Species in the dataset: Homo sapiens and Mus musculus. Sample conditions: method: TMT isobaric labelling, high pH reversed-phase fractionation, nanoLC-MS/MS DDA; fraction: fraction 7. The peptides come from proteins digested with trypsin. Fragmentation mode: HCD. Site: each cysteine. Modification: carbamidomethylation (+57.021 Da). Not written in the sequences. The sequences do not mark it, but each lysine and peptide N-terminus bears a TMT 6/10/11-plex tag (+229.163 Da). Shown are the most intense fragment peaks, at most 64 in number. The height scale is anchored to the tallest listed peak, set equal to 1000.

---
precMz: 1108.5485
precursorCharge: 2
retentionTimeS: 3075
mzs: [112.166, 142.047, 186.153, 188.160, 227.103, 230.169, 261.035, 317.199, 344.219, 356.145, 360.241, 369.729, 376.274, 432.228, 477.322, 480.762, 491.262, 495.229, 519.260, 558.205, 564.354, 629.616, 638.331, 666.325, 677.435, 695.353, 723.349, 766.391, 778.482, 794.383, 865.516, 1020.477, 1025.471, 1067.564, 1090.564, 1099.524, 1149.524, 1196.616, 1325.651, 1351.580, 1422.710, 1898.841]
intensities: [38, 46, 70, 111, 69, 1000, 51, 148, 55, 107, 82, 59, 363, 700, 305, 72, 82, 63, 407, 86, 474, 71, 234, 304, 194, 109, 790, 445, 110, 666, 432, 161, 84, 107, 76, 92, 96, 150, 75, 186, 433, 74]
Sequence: SDSFGAPEESDSTLSTK (confidence 99%)
Mods: only the fixed ones
Molecular formula: C88[13C]8H152N20[15N]2O37
Monoisotopic mass: 2215.0898 Da
Explained intensity: 89%
Bond coverage: 15 of 16
Neutral mass: 2215.082 Da
Order not fixed by the main ion series: S10-D11
What each peak is:
ion	m/z
y1 +K	376.274
y2 +T	477.322
y3 +S	564.354
y4 +L	677.435
y5 +T	778.482
y6 +S	865.516
y8 +SD	1067.564
y9 +E	1196.616
y10 +E	1325.651
y11 +P	1422.710
b1 +S	317.199
b2 +D	432.228
b3 +S	519.260
b4 +F	666.325
b5 +G	723.349
b6 +A	794.383
b8 +PE	1020.477
b9 +E	1149.524
b11 +SD	1351.580
a3	491.262
a4	638.331
a5	695.353
a6	766.391
internal-PE	227.103
internal-PEE	356.145
internal-PEESD	558.205
whole tag	230.169